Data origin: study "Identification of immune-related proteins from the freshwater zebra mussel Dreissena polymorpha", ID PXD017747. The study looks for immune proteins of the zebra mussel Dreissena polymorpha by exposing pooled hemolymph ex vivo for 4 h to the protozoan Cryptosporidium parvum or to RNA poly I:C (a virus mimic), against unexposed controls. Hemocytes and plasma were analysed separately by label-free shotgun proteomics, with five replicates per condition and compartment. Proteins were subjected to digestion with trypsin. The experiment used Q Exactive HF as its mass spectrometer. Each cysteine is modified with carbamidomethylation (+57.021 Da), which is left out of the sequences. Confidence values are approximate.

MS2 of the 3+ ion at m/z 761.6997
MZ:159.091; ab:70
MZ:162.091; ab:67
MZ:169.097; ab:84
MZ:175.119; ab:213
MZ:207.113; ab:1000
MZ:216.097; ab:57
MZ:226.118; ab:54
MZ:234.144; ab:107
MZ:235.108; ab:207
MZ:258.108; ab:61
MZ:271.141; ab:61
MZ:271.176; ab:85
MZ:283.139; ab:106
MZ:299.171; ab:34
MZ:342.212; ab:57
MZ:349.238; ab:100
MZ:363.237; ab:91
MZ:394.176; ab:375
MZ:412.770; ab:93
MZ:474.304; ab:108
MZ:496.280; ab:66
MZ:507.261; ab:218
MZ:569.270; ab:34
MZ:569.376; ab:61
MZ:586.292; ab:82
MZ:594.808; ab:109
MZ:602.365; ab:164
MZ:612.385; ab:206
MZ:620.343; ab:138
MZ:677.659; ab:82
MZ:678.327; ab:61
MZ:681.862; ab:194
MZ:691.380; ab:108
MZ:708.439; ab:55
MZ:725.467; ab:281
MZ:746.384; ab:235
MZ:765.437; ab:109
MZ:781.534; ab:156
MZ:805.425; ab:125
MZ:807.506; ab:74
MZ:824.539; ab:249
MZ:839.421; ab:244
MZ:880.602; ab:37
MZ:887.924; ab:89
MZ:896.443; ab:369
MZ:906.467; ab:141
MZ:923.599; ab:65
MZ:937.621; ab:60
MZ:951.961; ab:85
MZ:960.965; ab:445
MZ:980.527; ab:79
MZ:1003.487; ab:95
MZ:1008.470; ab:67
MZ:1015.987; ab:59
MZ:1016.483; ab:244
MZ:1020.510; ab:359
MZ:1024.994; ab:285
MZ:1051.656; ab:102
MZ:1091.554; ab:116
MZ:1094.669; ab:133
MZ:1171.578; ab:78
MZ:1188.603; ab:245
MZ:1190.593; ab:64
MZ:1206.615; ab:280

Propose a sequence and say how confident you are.
SFQENWQ[Deamidated]RPENTYQSVIR
ID confidence: 98%

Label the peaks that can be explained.
ion	m/z
imm(W)	159.091
y1	175.119
a2	207.113
internal-NT	216.097
b2	235.108
internal-QE	258.108
y2-NH3	271.176
y4	474.304
y10-H2O++	594.808
y5	602.365
y11++	681.862
y12++	746.384
y13++	839.421
y14-NH3++	887.924
y14++	896.443
y15-H2O++	951.961
y15++	960.965
y8	980.527
y16-H2O++	1015.987
y16-NH3++	1016.483
y16++	1024.994
y9-H2O	1091.554
y10-H2O	1188.603
y10	1206.615

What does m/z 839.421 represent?
The peak at m/z 839.421 is y13++: the last 13 residues (WQRPENTYQSVIR), charge 2+.